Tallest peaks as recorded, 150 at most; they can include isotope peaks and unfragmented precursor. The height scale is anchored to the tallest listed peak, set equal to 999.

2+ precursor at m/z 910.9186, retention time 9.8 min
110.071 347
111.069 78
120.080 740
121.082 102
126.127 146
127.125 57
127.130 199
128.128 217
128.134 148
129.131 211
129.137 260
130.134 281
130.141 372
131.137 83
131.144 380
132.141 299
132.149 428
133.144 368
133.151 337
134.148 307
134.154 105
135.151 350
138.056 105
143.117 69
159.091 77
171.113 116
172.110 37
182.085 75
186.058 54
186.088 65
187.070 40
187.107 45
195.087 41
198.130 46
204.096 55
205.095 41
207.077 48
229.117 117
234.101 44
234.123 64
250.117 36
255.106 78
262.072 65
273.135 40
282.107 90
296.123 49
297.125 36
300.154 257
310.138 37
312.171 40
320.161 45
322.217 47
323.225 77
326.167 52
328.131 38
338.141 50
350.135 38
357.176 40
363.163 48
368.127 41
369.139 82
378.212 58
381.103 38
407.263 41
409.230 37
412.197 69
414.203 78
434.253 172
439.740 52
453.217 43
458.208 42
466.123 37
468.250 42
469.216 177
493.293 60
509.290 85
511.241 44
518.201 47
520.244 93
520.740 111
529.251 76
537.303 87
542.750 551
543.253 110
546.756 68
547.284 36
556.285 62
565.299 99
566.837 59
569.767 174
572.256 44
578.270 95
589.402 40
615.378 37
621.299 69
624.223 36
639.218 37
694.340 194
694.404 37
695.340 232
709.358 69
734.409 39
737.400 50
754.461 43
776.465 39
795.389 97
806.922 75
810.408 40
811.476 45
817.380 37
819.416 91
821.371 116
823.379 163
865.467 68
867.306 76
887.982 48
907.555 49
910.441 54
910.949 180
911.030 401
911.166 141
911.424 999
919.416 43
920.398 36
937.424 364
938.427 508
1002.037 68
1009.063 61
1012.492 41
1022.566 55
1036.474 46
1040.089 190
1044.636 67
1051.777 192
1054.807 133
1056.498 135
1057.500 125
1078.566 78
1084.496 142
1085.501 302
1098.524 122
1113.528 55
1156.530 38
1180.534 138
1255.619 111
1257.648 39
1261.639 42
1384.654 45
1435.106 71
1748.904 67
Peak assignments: {"120.080": "immonium F", "121.082": "immonium F isotope", "126.127": "reporter", "127.125": "reporter", "127.130": "reporter", "128.128": "reporter", "128.134": "reporter", "129.131": "reporter", "129.137": "reporter", "130.134": "reporter", "130.141": "reporter", "131.137": "reporter", "131.144": "reporter", "132.141": "reporter", "132.149": "reporter", "133.144": "reporter", "133.151": "reporter", "134.148": "reporter", "134.154": "reporter", "135.151": "reporter", "182.085": "y1", "296.123": "y2", "300.154": "int AVE", "350.135": "y3-NH3", "434.253": "b1", "537.303": "a2", "547.284": "b2-H2O", "565.299": "b2", "694.340": "b3", "795.389": "a4", "823.379": "b4", "919.416": "b5-H2O", "920.398": "b5-NH3", "937.424": "b5", "1056.498": "a6", "1057.500": "a6 isotope", "1084.496": "b6"}
Possible identities:
1. [TMTpro]-EMEENFAVEAANY [confident]
Mods: a TMTpro tag on the N-terminus | Mass error: -1.8 ppm | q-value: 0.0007 | Source protein: Vimentin (VIM, P08670) | Organism: Homo sapiens | Neutral mass: 1819.823 Da | Termini: one end was not made by the enzyme

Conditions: Sample species: Homo sapiens. Experimental condition: run type: fraction series; material: spinal cord tissue; extract: high-pH reversed-phase peptide fraction; fraction: 28. Enzyme used for proteolysis: trypsin. Instrument: Orbitrap Astral (fragmentation by HCD).